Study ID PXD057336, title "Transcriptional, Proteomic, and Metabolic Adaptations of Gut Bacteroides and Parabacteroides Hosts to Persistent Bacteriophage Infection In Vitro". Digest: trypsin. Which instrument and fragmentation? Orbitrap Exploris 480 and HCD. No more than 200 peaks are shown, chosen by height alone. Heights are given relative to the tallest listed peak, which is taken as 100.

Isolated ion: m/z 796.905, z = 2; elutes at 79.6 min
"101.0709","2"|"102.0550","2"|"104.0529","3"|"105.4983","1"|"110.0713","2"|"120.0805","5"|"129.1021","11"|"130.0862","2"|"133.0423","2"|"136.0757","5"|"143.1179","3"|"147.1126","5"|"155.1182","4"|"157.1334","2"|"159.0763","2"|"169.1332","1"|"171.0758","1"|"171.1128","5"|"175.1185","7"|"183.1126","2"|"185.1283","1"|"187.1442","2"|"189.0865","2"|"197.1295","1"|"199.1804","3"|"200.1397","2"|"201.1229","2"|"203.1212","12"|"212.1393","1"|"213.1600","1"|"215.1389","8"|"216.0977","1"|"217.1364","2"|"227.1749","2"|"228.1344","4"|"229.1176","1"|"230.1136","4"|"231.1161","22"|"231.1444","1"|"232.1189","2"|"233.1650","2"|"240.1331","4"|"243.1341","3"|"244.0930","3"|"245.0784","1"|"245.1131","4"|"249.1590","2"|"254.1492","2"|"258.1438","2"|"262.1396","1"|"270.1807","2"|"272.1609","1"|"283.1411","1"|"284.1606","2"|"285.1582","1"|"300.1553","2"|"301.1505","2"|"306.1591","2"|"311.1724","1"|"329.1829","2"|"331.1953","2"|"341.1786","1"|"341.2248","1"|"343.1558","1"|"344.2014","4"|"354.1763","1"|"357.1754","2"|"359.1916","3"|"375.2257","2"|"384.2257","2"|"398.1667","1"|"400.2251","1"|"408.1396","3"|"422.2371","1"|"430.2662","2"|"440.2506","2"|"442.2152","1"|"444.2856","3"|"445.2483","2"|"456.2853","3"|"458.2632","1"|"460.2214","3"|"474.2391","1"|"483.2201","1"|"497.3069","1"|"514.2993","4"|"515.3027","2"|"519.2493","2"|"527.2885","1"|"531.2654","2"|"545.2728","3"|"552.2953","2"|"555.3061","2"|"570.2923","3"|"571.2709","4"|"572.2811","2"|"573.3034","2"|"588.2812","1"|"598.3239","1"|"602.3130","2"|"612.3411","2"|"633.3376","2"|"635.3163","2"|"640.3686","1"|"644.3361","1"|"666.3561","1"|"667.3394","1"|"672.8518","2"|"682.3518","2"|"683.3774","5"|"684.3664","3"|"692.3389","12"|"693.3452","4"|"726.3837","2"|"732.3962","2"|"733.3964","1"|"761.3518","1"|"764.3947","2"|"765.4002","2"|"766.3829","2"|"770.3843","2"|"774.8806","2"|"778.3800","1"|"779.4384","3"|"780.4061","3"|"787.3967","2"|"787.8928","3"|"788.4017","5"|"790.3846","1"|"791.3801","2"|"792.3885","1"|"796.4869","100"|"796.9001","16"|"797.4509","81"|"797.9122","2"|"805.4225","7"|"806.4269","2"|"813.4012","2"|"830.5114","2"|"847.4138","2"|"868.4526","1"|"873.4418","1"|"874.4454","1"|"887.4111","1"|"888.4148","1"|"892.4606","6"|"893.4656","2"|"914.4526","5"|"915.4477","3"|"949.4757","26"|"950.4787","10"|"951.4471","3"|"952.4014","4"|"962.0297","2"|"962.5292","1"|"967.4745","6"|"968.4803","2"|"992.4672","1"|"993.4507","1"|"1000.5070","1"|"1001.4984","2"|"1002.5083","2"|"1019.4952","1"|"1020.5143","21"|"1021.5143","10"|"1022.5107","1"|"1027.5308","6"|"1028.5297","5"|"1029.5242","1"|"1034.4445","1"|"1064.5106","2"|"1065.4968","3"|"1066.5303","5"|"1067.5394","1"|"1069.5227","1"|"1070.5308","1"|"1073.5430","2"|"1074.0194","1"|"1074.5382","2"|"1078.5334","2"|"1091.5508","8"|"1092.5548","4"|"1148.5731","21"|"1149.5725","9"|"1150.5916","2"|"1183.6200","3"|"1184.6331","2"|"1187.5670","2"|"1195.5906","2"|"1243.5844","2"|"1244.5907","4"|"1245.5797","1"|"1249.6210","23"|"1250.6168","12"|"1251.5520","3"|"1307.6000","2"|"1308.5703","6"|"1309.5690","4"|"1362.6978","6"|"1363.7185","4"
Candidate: VMITGAAGSIGSEIMR - 90%
Mods: none | Chemical formula: C66H117N19O22S2 | Share of listed intensity explained: 38% | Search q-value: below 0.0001 | Precursor neutral mass: 1591.795 Da
Annotated peaks: 102.0550 -> Imm-E, 104.0529 -> Imm-M, 143.1179 -> internal IG-CO, 159.0763 -> internal TG, 171.1128 -> internal IG, 175.1185 -> y1, 183.1126 -> internal SI-H2O, 187.1442 -> internal IT-CO, 197.1295 -> internal IT-H2O, 201.1229 -> internal SI, 203.1212 -> a2, 215.1389 -> internal IT, 216.0977 -> internal AGS, 230.1136 -> internal TGA, 231.1161 -> b2, 232.1189 -> b2 13C, 240.1331 -> internal GSI-H2O, 243.1341 -> internal EI, 254.1492 -> internal ITG-H2O, 258.1438 -> internal GSI, 272.1609 -> internal ITG, 301.1505 -> internal TGAA, 306.1591 -> y2, 329.1829 -> internal AGSI, 344.2014 -> b3, 445.2483 -> b4, 573.3034 -> b6, 635.3163 -> y5, 672.8518 -> y14-H2O^2+, 692.3389 -> y6, 693.3452 -> y6 13C, 770.3843 -> b9-H2O, 788.4017 -> b9, 805.4225 -> y7, 806.4269 -> y7 13C, 892.4606 -> y8, 893.4656 -> y8 13C, 949.4757 -> y9, 950.4787 -> y9 13C, 1020.5143 -> y10, 1021.5143 -> y10 13C, 1022.5107 -> y10 13C2, 1027.5308 -> b12-H2O, 1028.5297 -> b12-H2O 13C, 1029.5242 -> b12-H2O 13C2, 1073.5430 -> y11-H2O, 1074.5382 -> y11-H2O 13C, 1091.5508 -> y11, 1092.5548 -> y11 13C, 1148.5731 -> y12, 1149.5725 -> y12 13C, 1249.6210 -> y13, 1250.6168 -> y13 13C, 1362.6978 -> y14